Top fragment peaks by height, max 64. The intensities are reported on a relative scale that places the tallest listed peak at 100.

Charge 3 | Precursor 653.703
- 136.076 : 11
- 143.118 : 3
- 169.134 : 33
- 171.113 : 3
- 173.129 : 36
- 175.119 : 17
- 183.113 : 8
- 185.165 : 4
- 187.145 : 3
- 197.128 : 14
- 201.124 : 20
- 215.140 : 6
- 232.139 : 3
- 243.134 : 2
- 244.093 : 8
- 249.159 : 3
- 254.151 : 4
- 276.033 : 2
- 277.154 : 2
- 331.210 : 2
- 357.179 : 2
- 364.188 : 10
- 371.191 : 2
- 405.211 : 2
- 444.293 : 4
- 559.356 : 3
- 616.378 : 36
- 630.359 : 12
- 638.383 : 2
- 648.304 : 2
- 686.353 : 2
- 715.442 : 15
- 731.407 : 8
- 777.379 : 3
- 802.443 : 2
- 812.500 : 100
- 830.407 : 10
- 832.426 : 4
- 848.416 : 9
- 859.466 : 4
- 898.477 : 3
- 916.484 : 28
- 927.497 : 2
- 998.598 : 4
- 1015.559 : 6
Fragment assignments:
y1 +R: 175.119
y5: 559.356
y6 +G: 616.378
y7 +V: 715.442
y8 +P: 812.500
y10 +SV: 998.598
b2 +TV: 201.124
b3 +Y: 364.188
b7: 777.379
b8 +A: 848.416
b2-H2O: 183.113
b8-H2O: 830.407
a2: 173.129
VP-CO internal: 169.134
TL-CO internal: 187.145
VP internal: 197.128
TL internal: 215.140
QD internal: 244.093
YL-CO internal: 249.159
PVG internal: 254.151
YL internal: 277.154
LQD internal: 357.179
YLQ internal: 405.211
Imm-Y: 136.076
Candidates:
* TVYLQDGALSVPVGATLVR - 0.99
Theoretical neutral mass: 1958.0837 Da | Matched intensity: 78% | Measured neutral mass: 1958.087 Da | Residues the ladder does not order: T1-V2, L4-G7, S10-V11, A15-V18

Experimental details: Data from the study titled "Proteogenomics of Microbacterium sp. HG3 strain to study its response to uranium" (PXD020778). The analysed material came from Microbacterium sp. Recorded for this sample: strain: HG3. Proteins were cut into peptides with trypsin. Spectra from Q Exactive HF.